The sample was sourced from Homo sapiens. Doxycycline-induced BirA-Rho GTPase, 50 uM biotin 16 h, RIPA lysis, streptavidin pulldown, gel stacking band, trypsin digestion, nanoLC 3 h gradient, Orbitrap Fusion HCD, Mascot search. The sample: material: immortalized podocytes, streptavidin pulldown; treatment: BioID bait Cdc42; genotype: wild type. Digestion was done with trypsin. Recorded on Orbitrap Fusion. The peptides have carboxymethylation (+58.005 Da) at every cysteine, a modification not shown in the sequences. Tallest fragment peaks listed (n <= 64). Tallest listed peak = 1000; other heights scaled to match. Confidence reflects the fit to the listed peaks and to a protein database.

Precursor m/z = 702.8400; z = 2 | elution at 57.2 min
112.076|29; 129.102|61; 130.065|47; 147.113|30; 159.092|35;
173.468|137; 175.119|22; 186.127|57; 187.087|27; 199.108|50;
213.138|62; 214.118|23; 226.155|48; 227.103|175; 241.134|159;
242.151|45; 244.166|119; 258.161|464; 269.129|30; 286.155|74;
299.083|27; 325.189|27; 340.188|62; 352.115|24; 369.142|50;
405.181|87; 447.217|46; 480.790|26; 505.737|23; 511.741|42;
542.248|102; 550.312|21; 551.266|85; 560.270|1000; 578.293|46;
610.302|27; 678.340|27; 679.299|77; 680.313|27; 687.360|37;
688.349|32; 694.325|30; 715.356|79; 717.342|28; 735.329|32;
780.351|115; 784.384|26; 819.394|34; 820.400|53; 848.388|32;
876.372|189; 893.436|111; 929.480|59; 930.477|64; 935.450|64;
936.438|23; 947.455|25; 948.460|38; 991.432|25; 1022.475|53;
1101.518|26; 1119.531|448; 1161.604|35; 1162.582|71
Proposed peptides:
  WVPEITHHCPK - very strong
Formula: C64H93N17O17S; Monoisotopic mass: 1403.6656 Da; Mass error: -0.1 ppm; Protein's organism: Homo sapiens; Residues whose order the peaks leave open: W1-V2
Assignments: 129.102 y1-H2O; 147.113 y1; 159.092 immonium W; 199.108 int. PE-CO; 226.155 y2-H2O; 227.103 int. PE; 244.166 y2; 258.161 a2; 286.155 b2; 299.083 int. HC; 340.188 int. PEI; 405.181 y3; 447.217 y7++; 511.741 y8++; 551.266 y9-H2O++; 560.270 y9++; 578.293 int. PEITH; 679.299 y5; 694.325 prec-NH3++; 715.356 int. PEITHH; 780.351 y6; 893.436 y7; 1022.475 y8; 1101.518 y9-H2O; 1119.531 y9